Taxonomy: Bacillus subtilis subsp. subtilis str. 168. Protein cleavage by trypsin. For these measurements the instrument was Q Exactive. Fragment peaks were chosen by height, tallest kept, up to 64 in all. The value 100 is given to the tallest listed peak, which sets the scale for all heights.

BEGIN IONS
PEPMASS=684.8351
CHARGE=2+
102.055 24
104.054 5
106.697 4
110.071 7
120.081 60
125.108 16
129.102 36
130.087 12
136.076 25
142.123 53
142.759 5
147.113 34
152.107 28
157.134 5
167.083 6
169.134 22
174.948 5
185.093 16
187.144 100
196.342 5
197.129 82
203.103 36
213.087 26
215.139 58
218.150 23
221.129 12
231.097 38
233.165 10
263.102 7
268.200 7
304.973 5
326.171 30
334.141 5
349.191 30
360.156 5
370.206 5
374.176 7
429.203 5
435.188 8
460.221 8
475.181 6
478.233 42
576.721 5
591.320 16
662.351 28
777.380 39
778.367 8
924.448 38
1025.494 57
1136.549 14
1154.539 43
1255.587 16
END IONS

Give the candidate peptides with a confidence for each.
{"LTETFDAIEMAK": 0.90}

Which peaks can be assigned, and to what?
187.144 [a2], 197.129 [b2-H2O], 120.081 [immonium F], 215.139 [b2], 1025.494 [y9], 1154.539 [y10], 478.233 [y4], 777.380 [y7], 924.448 [y8], 231.097 [internal TE], 203.103 [internal TE-CO], 129.102 [y1-H2O], 147.113 [y1], 349.191 [y3], 326.171 [b3-H2O], 662.351 [y6], 213.087 [internal TE-H2O], 102.055 [immonium E], 218.150 [y2], 1255.587 [y11], 591.320 [y5], 130.087 [y1-NH3], 460.221 [y4-H2O], 778.367 [b7], 435.188 [internal TFDA], 374.176 [internal IEM], 263.102 [internal FD], 104.054 [immonium M], 334.141 [internal FDA]

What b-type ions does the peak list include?
b2 and b7.